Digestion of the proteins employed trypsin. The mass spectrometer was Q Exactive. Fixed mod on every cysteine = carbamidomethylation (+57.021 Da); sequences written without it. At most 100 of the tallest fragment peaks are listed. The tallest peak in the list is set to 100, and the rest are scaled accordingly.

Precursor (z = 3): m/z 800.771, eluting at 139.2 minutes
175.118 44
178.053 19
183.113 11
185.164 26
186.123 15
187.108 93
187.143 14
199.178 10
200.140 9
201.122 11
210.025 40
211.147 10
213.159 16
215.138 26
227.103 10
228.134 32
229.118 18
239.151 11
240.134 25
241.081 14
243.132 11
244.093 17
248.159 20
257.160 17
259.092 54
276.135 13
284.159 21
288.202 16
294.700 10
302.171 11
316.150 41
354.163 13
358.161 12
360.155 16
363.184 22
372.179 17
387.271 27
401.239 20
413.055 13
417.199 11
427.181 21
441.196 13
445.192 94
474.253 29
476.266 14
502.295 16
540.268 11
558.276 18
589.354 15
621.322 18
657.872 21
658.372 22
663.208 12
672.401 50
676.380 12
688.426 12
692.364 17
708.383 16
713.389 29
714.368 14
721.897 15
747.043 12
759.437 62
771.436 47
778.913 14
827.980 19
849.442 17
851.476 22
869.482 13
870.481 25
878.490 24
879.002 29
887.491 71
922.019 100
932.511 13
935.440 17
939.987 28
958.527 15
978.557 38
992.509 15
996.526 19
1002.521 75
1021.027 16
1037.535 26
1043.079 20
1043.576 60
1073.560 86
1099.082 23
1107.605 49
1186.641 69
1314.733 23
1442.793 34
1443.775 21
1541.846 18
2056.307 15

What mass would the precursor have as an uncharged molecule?
In daltons, 2399.291, from (m/z − 1.00728) × 3.

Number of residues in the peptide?
Residues: 22.

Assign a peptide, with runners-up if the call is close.
SVEEISTLVQKLADQSGLDVIR
Est. probability: 99%
Runners-up: none in contention

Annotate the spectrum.
y1 175.12, IS-H2O internal 183.11, LV-CO internal 185.16, b2 187.11, TL-CO internal 187.14, VQ-CO internal 200.14, IS internal 201.12, LV internal 213.16, TL internal 215.14, VQ internal 228.13, VE internal 229.12, EE-H2O internal 241.08, EI internal 243.13, DQ internal 244.09, QK internal 257.16, EE internal 259.09, IST-H2O internal 284.16, y2 288.20, IST internal 302.17, b3 316.15, EEI-H2O internal 354.16, VEE internal 358.16, EEI internal 372.18, y3 387.27, STLV internal 401.24, a4 417.20, b4-H2O 427.18, b4 445.19, y4 502.30, b5-H2O 540.27, b5 558.28, y12^2 657.87, y12^2 isotope 658.37, y6 672.40, y13-NH3^2 713.39, y13^2 721.90, y7 759.44, y14^2 771.44, y15^2 827.98, y8-H2O 869.48, y16^2 878.49, y8 887.49, y17^2 922.02, y18^2 978.56, y9 1002.52, y19^2 1043.08, y10 1073.56, y20-NH3^2 1099.08, y20^2 1107.61, y11 1186.64, y12 1314.73, y13 1442.79, y14 1541.85

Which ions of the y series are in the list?
y1, y2, y3, y4, y6, y7, y8, y9, y10, y11, y12, y13, y14, y15, y16, y17, y18, y19 and y20.

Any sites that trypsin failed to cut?
1 skipped, after K11.

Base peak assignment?
The signal at m/z 922.019 is annotated y17^2: the last 17 residues (STLVQKLADQSGLDVIR), charge 2+.

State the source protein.
Large ribosomal subunit protein mL43 (MRPL43, Q8N983, Homo sapiens), residues 93 to 114.